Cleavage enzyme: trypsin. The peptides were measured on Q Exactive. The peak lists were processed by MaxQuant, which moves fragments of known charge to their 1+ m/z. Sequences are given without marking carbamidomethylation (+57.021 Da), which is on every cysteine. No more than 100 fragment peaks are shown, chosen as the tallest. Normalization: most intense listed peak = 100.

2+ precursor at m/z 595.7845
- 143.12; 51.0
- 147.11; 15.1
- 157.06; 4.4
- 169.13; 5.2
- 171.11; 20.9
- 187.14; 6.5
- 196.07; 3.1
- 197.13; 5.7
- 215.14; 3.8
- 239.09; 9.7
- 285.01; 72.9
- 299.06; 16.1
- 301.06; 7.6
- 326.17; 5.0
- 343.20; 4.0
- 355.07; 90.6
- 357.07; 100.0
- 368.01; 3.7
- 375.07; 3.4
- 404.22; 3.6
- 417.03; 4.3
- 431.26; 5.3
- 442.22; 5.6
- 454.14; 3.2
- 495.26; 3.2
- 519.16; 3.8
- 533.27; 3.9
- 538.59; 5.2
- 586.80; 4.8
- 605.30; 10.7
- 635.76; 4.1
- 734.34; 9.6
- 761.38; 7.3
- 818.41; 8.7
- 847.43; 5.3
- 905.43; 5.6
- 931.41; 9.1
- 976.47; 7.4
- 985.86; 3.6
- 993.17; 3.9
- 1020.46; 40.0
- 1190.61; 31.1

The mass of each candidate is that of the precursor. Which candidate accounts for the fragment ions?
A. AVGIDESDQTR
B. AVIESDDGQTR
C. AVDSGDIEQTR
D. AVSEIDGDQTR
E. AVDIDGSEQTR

It is C, AVDSGDIEQTR. Matching the b and y ions to the spectrum gives 3 for A, 3 for B, 7 for C, 3 for D and 5 for E.

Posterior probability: 0.99
Annotated peaks: 404.22 (y(3)+), 533.27 (y(4)+), 761.38 (y(6)+), 818.41 (y(7)+), 905.43 (y(8)+), 1020.46 (y(9)+), 171.11 (b(2)+), 143.12 (a(2)+)